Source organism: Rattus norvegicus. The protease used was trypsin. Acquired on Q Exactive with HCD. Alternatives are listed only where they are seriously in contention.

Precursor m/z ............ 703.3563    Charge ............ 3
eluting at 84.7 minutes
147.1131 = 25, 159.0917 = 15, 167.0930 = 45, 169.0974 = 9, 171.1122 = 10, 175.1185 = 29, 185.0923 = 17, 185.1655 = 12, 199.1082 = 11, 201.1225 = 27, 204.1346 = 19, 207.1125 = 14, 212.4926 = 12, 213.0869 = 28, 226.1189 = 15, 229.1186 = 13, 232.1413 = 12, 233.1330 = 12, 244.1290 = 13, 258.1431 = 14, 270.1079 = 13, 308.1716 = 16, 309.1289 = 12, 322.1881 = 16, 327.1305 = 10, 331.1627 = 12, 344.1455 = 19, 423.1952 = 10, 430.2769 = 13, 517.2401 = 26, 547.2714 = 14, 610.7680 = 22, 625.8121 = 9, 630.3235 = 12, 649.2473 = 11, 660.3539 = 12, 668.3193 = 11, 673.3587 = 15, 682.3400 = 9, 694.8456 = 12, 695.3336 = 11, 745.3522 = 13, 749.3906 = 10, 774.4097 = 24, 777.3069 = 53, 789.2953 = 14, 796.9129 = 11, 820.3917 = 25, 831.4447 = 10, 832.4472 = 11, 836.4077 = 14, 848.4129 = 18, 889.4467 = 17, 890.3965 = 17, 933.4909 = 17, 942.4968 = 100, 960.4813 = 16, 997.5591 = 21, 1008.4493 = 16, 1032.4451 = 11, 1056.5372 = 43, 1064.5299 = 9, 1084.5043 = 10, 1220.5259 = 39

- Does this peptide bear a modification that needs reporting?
  Yes. Reportable: carbamidomethylation on H8.

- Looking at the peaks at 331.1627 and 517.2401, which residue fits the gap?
  Difference 186.0774, in line with tryptophan (W) (residue mass 186.0793).

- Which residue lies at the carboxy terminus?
  That is arginine (R).

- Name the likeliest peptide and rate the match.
  - SDKWIDIH[+57.0215]NPATNEVVGR | probable

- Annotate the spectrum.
  159.09 -> immonium W | 175.12 -> y1 | 232.14 -> y2 | 331.16 -> b3 | 423.20 -> int(DIH[+57.0215]) | 430.28 -> y4 | 517.24 -> b4 | 625.81 -> y11^2+ | 630.32 -> b5 | 673.36 -> y6 | 745.35 -> b6 | 774.41 -> y7 | 889.45 -> y15^2+ | 942.50 -> y9 | 1056.54 -> y10

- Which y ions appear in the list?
  y1, y2, y4, y6, y7, y9, y10, y11 and y15.

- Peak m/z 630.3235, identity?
  m/z 630.3235 is assigned as b5, that is, the first 5 residues (SDKWI), charge 1+.